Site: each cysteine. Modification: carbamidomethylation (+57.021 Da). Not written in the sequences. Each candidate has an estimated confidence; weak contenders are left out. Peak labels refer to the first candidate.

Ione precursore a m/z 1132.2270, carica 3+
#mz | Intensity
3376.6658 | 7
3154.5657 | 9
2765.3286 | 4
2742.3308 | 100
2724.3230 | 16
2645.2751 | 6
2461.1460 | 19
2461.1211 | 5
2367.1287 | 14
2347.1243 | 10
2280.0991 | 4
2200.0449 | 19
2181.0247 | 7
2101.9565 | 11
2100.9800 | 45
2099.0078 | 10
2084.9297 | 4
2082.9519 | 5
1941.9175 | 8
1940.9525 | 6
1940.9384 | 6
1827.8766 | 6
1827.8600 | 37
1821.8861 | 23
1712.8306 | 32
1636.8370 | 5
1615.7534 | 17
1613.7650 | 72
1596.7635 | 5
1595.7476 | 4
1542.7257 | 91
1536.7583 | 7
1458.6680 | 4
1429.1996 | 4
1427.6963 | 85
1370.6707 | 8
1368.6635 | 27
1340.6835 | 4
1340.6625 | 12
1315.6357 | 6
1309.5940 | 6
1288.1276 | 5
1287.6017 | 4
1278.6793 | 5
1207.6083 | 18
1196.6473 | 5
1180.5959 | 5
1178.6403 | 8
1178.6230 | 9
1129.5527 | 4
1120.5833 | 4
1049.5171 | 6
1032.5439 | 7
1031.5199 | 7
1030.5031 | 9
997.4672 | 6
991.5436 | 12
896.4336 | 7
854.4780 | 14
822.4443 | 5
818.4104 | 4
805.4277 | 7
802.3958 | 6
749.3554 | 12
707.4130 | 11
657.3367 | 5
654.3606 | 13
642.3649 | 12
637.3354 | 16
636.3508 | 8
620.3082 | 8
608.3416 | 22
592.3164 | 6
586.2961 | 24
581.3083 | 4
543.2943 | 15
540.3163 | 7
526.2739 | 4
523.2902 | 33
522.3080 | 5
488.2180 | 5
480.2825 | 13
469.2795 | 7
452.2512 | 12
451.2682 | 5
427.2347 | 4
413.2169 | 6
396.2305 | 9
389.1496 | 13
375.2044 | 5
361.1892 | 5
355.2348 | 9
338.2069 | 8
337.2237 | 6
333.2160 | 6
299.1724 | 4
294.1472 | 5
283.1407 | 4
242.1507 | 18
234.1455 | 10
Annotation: y2 234.1455, y3 333.2160, y4 480.2825, y5 608.3416, y6 707.4130, y7 854.4780, y8 991.5436, y9 1120.5833, y10 1207.6083, y11 1370.6707, y12 1427.6963, b2 242.1507, b3 355.2348, b4 469.2795, b5 540.3163, b6 654.3606, b8 822.4443, b11 1196.6473, y14-17 1595.7476, y18-17 2082.9519, y19-18 2181.0247, y24-17 2724.3230, b3-18 337.2237, b3-17 338.2069, b4-18 451.2682, b4-17 452.2512, b5-18 522.3080, b5-17 523.2902, b6-18 636.3508, b6-17 637.3354, b8-17 805.4277, b10-17 1032.5439, b11-18 1178.6403, b12-17 1278.6793, internal ANP 283.1407, internal LNA 299.1724, internal NFV 361.1892, internal LNF 375.2044, internal CID 389.1496, internal LNAN 413.2169, internal VCID 488.2180, internal PALNF 543.2943, internal PALNFV 642.3649, y14-17 M+1 1596.7635
Sequences that fit: {"QILNANPALNFVCIDVANGYSEHFVQFVSK": "90%"}
Modifications: only the fixed ones; Elemental formula: C154H232N40O45S; Calculated monoisotopic mass: 3393.6816 Da; Explained intensity: 38%; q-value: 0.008; Protein's organism: Enterobacter cloacae; Observed mass: 3393.659 Da; Order taken from the database: Q1-I2, P7-A8, L9-F11, V12-N18, S29-K30

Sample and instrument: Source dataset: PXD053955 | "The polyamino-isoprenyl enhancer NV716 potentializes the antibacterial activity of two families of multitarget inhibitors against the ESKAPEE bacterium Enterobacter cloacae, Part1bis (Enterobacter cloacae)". Organism of origin: Enterobacter cloacae. Digestion enzyme: trypsin. For these measurements the instrument was Q Exactive Plus. Charge deconvolution was applied to those fragments whose charge was readable.